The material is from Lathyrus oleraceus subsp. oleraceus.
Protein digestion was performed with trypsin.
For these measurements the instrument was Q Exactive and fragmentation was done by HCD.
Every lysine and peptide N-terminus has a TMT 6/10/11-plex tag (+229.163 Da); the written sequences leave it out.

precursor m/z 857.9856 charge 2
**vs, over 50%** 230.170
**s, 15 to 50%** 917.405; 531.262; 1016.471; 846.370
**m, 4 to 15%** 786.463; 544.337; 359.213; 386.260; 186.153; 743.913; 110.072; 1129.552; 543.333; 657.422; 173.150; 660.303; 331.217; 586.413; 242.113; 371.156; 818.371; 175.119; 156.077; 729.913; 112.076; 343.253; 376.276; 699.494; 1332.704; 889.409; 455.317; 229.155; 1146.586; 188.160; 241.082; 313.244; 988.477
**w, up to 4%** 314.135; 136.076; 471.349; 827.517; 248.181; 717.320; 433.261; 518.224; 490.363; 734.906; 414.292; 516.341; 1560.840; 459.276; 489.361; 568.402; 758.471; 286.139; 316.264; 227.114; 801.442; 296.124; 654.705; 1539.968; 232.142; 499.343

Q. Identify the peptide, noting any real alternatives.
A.
1. EGDEGEAVIKPL (confidence 99%)

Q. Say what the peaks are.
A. tag ion at 230.170, b7 at 917.405, b3 at 531.262, b8 at 1016.471, b6 at 846.370, b1 at 359.213, b10^2 at 743.913, b9 at 1129.552, b4 at 660.303, a1 at 331.217, y3 at 586.413, a6 at 818.371, y4 at 699.494, a7 at 889.409, y2 at 229.155, a8 at 988.477, b5 at 717.320, b10-H2O^2 at 734.906, y3-H2O at 568.402

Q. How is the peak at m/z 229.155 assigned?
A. Peak at m/z 229.155, assigned y2: the last 2 residues (PL), charge 1+.